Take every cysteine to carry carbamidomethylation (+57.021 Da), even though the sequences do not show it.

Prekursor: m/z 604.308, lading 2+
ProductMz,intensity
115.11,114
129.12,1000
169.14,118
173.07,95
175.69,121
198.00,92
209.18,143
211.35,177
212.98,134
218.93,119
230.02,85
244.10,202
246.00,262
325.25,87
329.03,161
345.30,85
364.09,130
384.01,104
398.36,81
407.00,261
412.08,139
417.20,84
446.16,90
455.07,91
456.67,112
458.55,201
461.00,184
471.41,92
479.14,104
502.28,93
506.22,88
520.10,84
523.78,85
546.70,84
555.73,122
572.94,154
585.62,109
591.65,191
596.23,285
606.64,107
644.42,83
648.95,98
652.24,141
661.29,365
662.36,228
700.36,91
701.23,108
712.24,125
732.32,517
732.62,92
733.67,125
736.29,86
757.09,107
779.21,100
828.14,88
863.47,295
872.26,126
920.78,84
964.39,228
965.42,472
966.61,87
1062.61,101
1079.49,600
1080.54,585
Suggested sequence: KDTMASIGQTR
P(correct): 99%
Chemical formula: C48H86N16O18S
Monoisotopic mass: 1206.6027 Da
Intensity explained: 20%
Cleavages seen: 5 of 10
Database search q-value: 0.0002
Source protein: Complement C4-B (C4b, P01029)
Residues whose order the peaks leave open: S6-R11
Fragment ions: y10 1079.49, y7 732.32, y6 661.29, y8 863.47, y9 964.39, b2 244.10

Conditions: The sample was prepared from Mus musculus. The proteins underwent trypsin digestion. Fragments were measured at unit resolution, so match them within 0.5 m/z.